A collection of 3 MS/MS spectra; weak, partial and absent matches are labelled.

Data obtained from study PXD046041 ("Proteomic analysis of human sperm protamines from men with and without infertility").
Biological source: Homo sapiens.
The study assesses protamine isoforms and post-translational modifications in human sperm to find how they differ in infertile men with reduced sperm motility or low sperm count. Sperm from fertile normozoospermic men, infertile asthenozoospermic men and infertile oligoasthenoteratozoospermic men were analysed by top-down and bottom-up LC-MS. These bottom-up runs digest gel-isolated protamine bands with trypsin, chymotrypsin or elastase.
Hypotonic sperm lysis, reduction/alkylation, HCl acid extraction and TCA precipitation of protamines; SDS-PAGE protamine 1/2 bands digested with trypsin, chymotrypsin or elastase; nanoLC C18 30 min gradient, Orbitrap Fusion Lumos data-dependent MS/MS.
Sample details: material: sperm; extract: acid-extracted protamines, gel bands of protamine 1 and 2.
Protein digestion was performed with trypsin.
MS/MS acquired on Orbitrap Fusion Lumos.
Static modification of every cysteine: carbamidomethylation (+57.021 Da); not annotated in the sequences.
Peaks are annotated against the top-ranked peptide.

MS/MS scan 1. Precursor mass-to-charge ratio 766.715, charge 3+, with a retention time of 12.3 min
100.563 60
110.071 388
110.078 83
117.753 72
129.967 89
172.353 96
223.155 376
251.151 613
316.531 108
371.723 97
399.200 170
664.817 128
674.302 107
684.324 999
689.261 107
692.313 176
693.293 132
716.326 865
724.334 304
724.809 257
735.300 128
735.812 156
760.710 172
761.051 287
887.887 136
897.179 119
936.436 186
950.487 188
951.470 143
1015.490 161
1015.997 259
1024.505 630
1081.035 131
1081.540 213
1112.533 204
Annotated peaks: Imm-H (110.07) | a2 (223.16) | b2 (251.15) | y3 (399.20) | y11-NH3++ (674.30) | p-H2O+++ (760.71) | p-NH3+++ (761.05) | b17++ (950.49) | y18-H2O++ (1015.49) | y18-NH3++ (1016.00) | y18++ (1024.51) | y19++ (1081.04) | y19++ iso1 (1081.54) | y9 (1112.53)
Proposed sequence: HLGGSQQLLHN[Deamidated]KQEGRDHDK (prob. 25%); alternatively HLGGSQ[Deamidated]QLLHNKQEGRDHDK (prob. 10%); alternatively HLGGSQQ[Deamidated]LLHNKQEGRDHDK (prob. 10%); alternatively HLGGSQQLLHNKQ[Deamidated]EGRDHDK (prob. 5%)
These differ only in where the modification sits.
Observed mass: 2297.123 Da

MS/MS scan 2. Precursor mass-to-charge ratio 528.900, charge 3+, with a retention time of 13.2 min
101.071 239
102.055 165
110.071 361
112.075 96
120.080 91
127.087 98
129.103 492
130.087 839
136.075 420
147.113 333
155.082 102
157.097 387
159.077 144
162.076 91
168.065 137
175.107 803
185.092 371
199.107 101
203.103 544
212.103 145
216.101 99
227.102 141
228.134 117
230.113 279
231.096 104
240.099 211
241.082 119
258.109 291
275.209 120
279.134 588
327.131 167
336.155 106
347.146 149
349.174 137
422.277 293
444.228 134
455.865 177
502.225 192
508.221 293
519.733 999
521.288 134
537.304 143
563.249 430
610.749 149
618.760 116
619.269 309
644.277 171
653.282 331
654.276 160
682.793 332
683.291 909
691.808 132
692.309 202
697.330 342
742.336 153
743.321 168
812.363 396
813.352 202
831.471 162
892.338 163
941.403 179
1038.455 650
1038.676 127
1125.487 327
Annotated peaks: Imm-Q (101.07) | Imm-E (102.06) | Imm-F (120.08) | y1-H2O (129.10) | y1-NH3 (130.09) | y1 (147.11) | a2 (175.11) | b2-H2O (185.09) | internal PE-CO (199.11) | b2 (203.10) | internal PE (227.10) | internal Q[Deamidated]Q-CO (230.11) | internal TQ[Deamidated] (231.10) | internal Q[Deamidated]Q (258.11) | y2 (275.21) | y5++ (349.17) | y3 (422.28) | y8++ (519.73) | y4 (537.30) | y9++ (563.25) | y10-NH3++ (618.76) | y11-H2O++ (682.79) | y11-NH3++ (683.29) | y11++ (691.81) | y11++ iso1 (692.31) | y5 (697.33) | y12++ (742.34) | y6 (812.36) | y7 (941.40) | y8 (1038.46) | y9 (1125.49)
Proposed sequence: TTQ[Deamidated]QSPEDCDFKK (prob. 65%); alternatively TTQQ[Deamidated]SPEDCDFKK (prob. 35%)
These differ only in where the modification sits.
Observed mass: 1583.678 Da

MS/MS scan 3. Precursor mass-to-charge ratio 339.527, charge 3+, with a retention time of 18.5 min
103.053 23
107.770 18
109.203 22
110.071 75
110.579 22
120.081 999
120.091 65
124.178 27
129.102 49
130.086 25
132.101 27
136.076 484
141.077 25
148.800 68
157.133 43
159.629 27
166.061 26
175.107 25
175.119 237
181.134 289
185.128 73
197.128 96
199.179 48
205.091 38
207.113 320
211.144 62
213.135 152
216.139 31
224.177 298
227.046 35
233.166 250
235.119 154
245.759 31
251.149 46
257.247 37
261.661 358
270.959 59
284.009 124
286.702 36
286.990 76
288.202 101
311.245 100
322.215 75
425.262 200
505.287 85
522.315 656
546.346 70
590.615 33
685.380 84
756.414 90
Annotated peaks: Imm-H (110.07) | Imm-F (120.08) | Imm-Y (136.08) | internal IA-CO (157.13) | y1 (175.12) | internal IA (185.13) | y3++ (213.14) | a2 (233.17) | internal PH (235.12) | internal HL (251.15) | y4++ (261.66) | y2 (288.20) | y3 (425.26) | y4-NH3 (505.29) | y4 (522.32) | y5 (685.38) | y6 (756.41)
Proposed sequence: FIAYPHLR (prob. 99%)
Mods: none | Observed mass: 1015.559 Da